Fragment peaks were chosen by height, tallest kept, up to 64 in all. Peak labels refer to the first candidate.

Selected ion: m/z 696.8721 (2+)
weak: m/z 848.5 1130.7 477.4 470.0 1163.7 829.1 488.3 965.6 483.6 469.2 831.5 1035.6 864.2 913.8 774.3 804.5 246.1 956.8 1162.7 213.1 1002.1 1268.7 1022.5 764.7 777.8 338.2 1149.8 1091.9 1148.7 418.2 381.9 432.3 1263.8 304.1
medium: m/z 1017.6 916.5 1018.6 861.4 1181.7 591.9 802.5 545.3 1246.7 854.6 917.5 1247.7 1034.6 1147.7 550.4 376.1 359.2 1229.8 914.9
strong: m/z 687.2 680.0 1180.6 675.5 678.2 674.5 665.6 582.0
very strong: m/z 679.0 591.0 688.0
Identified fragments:
| m/z | ion |
|---|---|
| 246.1 | y2 |
| 359.2 | y3 |
| 488.3 | y4 |
| 545.3 | y5 |
| 802.5 | y7 |
| 916.5 | y8 |
| 1017.6 | y9 |
| 1180.6 | y10 |
| 591.0 | y10^2 |
| 213.1 | b2 |
| 376.1 | b3 |
| 477.4 | b4 |
| 848.5 | b7 |
| 1034.6 | b9 |
| 1147.7 | b10 |
| 1246.7 | b11 |
| 1162.7 | y10-H2O |
| 1163.7 | y10-NH3 |
| 582.0 | y10-H2O^2 |
| 831.5 | b7-NH3 |
| 1130.7 | b10-NH3 |
| 1229.8 | b11-NH3 |
| 688.0 | p-H2O^2 |
| 917.5 | y8+i |
| 1018.6 | y9+i |
| 1035.6 | b9+i |
| 1148.7 | b10+i |
| 1181.7 | y10+i |
| 1247.7 | b11+i |
Possible sequences:
- LVYTNEQGEIVK, firm
Molecular formula: C62H101N15O21
Calculated monoisotopic mass: 1391.7296 Da
Explained intensity: 51%
Bond coverage: 9 of 11
Protein: Ferredoxin--NADP reductase, chloroplastic (POPTR_005G112900, B9MXF5)
Position in protein: 167-178

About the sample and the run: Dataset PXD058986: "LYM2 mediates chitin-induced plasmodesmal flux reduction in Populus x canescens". Derived from Populus tremula x Populus alba. Sample details: strain: INRA 717-1B4; material: leaf; extract: chitin bead affinity pull-down, SDS-PAGE gel slice in-gel tryptic digest. The enzyme used for digestion was trypsin. Instrument of acquisition: LTQ Orbitrap Velos. Fragments were measured at unit resolution, so match them within 0.5 m/z.